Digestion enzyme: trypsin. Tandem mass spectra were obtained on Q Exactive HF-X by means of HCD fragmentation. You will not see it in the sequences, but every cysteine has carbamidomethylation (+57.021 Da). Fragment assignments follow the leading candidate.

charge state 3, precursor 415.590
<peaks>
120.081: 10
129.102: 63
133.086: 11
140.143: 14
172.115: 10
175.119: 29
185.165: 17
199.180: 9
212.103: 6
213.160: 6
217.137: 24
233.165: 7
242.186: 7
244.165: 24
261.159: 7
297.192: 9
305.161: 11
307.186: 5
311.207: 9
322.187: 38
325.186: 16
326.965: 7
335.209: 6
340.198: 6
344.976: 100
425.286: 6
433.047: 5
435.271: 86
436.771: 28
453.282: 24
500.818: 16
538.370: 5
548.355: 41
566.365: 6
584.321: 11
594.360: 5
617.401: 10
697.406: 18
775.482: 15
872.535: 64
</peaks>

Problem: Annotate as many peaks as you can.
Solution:
- y1 +R, 175.119
- y2 +F, 322.187
- y3 +L, 435.271
- y4 +I, 548.355
- y7 +GGL, 775.482
- y8 +P, 872.535
- y8++, 436.771
- y9++ +K, 500.818
- b6, 584.321
- b7 +L, 697.406
- y2-NH3, 305.161
- b7-H2O++, 340.198
- b9-H2O++, 453.282
- a2, 217.137
- PGG internal, 212.103
- LF-CO internal, 233.165
- LK internal, 242.186
- LF internal, 261.159
- PGGL internal, 325.186
- immonium F, 120.081

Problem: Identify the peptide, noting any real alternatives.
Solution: MLKPGGLILFR, 99%

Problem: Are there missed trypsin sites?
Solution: It has none.

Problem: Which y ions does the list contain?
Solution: y1, y2, y3, y4, y7, y8 and y9.

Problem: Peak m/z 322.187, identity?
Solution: It is y2 at m/z 322.187: the last 2 residues (FR), charge 1+.